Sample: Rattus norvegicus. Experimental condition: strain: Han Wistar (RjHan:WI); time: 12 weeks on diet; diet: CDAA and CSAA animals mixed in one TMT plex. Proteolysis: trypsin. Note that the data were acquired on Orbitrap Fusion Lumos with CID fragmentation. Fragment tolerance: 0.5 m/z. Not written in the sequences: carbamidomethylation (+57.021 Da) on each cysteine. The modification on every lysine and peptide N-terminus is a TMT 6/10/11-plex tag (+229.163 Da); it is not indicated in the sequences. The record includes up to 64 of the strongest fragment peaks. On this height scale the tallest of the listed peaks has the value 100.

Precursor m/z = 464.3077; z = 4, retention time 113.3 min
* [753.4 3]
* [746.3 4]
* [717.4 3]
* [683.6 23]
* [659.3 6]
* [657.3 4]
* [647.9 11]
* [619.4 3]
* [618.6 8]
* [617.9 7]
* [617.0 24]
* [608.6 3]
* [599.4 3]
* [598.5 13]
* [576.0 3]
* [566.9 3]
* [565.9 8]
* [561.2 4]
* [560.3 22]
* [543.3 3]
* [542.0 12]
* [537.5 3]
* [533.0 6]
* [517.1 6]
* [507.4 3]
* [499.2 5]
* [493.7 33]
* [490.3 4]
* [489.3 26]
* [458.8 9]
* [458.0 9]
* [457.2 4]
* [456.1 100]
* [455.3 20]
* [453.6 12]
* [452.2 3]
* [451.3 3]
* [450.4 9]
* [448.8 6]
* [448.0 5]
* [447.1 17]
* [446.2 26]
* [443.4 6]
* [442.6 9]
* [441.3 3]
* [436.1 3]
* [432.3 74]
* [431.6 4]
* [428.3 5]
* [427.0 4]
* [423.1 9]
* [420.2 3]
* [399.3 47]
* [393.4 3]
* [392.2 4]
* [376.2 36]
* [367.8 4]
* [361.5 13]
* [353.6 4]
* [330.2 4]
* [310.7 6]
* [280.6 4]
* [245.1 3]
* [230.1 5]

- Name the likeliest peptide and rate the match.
  SKTHAVLVALK, almost certain, 99%

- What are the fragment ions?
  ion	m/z
y1	376.2
b7^3+	399.3
b8^3+	432.3
b9^3+	456.1
y2	489.3
y2 13C	490.3
b10^3+	493.7
b6^2+	542.0
y3	560.3
y3 13C	561.2
b7^2+	598.5
b8^2+	647.9
y4	659.3
b9^2+	683.6

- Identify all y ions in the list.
  y1, y2, y3 and y4.

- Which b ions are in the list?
  b6, b7, b8, b9 and b10.

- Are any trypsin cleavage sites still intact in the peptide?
  Yes, 1: after K2.

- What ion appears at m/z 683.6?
  The ion b9^2+ accounts for m/z 683.6: the first 9 residues (SKTHAVLVA), charge 2+.